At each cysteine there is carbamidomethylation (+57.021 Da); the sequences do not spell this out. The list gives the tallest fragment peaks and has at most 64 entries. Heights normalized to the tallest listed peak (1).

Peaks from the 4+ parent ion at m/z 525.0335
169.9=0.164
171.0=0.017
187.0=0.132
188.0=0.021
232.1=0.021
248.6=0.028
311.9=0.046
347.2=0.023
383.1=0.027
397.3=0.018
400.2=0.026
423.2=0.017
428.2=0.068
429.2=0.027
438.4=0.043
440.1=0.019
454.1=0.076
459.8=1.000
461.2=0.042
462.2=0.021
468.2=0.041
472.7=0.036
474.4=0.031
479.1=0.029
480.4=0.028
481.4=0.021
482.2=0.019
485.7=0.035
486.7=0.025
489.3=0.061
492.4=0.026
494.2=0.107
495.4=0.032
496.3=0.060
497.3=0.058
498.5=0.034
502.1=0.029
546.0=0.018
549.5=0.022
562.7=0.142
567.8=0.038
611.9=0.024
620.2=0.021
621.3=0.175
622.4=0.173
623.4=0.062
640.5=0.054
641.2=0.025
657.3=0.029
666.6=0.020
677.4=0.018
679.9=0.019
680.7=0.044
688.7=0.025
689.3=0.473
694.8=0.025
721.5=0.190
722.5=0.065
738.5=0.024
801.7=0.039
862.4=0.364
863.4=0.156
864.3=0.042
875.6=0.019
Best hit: LPWPQVPGVM(ox)RPLNPSHR
Confidence: 99%
Could also be: none
Mods: oxidation on M10
Theoretical neutral mass: 2096.1102 Da
Precursor mass error: -2.5 ppm
Share of listed intensity explained: 45%
Cleavages seen: 8 of 17
Neutral mass: 2096.105 Da
Fragment annotation:
y(12)^3	459.8
y(12)^2	689.3
b(6)	721.5
y(9)^2	562.7
b(4)	494.2
b(6)+i	722.5
y(4)	496.3
y(11)^2	640.5
y(10)^2	611.9
y(13)^2	738.5
b(3)	397.3

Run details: The sample was prepared from Gallus gallus. Experimental condition: strain: Lohmann Tradition laying hens; material: egg vitelline membrane; time: 28 days storage; treatment: storage at 20 °C. Proteolysis: trypsin. These spectra were measured on LTQ Orbitrap Velos. The fragment scans are low resolution (about ±0.5 m/z).